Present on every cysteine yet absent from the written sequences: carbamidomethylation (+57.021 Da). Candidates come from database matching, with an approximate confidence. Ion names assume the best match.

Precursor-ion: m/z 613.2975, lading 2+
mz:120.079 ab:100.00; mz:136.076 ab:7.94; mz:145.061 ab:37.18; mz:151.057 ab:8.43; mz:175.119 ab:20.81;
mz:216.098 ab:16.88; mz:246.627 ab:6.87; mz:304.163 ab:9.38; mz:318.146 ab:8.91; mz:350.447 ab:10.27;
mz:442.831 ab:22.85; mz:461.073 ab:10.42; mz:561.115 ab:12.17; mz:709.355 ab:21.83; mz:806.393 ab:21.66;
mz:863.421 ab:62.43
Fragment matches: 175.119 y1 +R, 304.163 y2 +E, 709.355 y5 +YLE, 806.393 y6 +P, 863.421 y7 +G, 145.061 b2 +SG, 216.098 b3 +A, 318.146 internal GPY, 120.079 immonium F, 136.076 immonium Y
Leading candidate: SGAFGPYLEER
P(correct): 0.99
Runners-up: none close
Mods: none | Chemical formula: C55H80N14O18 | Bonds covered: 7 of 10

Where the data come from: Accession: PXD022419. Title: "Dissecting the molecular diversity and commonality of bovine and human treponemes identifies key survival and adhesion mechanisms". Sample conditions: material: cell pellet. Protease: trypsin. The mass spectrometer used for acquisition was Q Exactive.